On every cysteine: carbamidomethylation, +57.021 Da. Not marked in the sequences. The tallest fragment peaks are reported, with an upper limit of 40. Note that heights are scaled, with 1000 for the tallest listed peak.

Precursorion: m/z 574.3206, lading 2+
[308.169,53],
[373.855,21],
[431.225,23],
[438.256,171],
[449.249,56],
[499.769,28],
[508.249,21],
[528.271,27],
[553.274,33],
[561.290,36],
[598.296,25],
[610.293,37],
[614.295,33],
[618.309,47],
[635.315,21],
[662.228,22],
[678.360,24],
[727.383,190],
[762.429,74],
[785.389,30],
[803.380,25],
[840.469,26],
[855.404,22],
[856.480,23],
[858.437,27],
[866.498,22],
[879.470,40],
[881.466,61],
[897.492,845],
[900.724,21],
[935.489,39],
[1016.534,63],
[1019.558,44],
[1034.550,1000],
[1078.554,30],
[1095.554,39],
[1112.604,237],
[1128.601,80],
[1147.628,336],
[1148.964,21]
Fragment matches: {"y5": 614.295, "y6": 727.383, "y7": 840.469, "y8": 897.492, "y8 2+": 449.249, "y9": 1034.550, "b3": 308.169, "y8-H2O": 879.470, "y9-H2O": 1016.534, "precursor": 1147.628}
Match: IHGILSNTHR
Conf.: 99%
Modifications: none | Formula: C49H82N18O14 | Precursor mass error: +0.7 ppm | Intensity explained: 66% | Bond coverage: 5 of 9 | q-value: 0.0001 | From protein: Plexin domain-containing protein 2 (PLXDC2, Q6UX71) | Order not shown by the fragments: S6-R10

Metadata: Organism of origin: Homo sapiens. The peptides result from digestion with trypsin. The experiment used maXis as its mass spectrometer.